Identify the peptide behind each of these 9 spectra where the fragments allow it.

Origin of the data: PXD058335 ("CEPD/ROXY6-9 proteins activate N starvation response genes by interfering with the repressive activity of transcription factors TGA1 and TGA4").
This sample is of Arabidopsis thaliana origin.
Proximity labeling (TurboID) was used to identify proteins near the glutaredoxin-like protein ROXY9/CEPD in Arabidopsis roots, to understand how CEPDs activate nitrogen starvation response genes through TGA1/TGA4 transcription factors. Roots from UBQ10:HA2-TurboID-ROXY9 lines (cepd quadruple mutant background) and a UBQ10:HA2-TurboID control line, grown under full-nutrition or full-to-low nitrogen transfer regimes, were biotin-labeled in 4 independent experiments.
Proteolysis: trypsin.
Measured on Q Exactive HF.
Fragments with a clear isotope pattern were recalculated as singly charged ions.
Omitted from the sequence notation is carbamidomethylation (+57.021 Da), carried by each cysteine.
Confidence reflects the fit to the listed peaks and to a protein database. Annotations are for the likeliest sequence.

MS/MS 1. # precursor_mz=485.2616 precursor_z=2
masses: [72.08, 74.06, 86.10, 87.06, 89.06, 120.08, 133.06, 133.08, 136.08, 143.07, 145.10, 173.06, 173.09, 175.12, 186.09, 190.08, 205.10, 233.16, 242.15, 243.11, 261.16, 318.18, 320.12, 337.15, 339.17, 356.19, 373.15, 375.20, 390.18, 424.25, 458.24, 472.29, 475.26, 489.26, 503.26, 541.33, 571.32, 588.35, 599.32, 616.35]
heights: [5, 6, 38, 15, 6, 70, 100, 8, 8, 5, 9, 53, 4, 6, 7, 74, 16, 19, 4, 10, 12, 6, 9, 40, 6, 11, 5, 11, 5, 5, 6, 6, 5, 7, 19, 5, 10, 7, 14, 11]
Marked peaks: none made
First choice: no peptide assigned

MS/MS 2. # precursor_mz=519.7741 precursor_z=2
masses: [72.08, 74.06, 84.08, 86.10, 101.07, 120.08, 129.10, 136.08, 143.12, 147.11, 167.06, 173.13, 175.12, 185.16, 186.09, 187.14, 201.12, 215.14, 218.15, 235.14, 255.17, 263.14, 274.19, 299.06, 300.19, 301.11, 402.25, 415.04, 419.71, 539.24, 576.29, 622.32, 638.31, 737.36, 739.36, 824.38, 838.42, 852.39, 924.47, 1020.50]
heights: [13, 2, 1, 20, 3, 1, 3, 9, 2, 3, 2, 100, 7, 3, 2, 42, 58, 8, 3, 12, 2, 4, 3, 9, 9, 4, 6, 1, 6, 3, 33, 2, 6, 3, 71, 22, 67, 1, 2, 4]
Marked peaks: none made
First choice: none found

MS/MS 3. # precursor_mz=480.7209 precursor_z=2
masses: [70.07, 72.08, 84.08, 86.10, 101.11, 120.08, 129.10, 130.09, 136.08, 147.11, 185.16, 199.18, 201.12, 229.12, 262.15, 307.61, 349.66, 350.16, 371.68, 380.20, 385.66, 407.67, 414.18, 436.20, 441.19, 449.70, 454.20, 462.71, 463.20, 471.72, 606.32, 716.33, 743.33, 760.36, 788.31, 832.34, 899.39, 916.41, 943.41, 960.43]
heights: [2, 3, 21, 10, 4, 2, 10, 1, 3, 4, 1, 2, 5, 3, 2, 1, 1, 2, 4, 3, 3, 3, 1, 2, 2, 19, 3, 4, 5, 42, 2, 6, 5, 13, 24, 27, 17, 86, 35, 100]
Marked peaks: none made
First choice: unidentified

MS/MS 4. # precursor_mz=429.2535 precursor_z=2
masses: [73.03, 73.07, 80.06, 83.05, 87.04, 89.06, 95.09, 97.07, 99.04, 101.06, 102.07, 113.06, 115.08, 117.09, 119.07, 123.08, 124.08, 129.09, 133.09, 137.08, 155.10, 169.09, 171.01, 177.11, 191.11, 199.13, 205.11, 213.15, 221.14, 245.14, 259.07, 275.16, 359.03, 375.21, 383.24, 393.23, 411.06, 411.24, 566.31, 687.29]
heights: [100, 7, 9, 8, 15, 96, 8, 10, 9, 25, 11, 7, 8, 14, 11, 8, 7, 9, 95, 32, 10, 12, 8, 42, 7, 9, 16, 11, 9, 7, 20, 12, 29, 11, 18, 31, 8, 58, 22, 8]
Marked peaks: none made
First choice: no reliable match

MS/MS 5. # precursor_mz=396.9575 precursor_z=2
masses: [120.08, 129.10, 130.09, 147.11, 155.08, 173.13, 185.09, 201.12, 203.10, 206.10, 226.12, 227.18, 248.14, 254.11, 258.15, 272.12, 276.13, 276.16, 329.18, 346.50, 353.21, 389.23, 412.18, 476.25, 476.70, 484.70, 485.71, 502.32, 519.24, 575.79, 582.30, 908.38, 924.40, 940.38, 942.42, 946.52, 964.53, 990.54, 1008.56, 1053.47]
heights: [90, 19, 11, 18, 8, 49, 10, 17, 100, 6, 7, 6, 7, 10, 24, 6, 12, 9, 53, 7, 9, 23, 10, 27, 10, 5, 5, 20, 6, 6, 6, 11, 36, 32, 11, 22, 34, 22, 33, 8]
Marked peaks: none made
First choice: unassigned

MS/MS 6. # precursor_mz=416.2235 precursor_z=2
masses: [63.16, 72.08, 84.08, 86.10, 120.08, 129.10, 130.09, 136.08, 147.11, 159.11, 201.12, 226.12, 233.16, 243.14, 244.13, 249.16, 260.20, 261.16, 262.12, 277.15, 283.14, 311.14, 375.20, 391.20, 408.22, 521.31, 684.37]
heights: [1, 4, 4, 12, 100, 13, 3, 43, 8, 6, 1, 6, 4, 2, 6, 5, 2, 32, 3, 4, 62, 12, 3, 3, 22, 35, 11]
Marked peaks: none made
First choice: no peptide assigned

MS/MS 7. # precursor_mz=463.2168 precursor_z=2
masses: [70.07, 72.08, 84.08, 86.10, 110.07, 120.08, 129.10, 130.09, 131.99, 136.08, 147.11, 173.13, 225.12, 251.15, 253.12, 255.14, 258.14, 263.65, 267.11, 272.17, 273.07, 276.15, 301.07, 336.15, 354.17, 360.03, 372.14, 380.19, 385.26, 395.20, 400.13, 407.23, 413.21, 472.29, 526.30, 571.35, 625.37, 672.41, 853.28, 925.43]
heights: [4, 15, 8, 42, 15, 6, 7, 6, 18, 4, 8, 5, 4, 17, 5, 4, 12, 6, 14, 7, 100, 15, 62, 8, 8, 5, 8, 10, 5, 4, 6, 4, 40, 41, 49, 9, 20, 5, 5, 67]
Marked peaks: none made
First choice: no reliable match

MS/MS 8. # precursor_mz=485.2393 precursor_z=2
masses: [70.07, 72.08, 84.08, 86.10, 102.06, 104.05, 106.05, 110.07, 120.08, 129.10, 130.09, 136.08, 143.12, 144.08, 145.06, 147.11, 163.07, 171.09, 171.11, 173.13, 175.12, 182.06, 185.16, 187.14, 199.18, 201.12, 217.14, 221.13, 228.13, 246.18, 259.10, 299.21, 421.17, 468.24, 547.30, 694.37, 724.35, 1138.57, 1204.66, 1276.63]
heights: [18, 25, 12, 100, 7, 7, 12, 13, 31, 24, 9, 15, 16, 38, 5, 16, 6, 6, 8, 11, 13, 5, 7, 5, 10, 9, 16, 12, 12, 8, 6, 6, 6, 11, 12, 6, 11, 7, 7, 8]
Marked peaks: none made
First choice: not identified

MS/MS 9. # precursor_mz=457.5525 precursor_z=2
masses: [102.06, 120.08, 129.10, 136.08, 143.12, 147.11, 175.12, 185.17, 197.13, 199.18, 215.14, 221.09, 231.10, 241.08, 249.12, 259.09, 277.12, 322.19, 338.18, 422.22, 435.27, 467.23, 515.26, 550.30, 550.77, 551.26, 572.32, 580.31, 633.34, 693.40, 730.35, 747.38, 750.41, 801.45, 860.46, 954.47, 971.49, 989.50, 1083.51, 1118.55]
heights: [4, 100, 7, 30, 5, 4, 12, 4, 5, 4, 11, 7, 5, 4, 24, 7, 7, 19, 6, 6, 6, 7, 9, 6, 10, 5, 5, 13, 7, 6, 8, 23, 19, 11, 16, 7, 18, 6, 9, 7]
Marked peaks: none made
First choice: no reliable match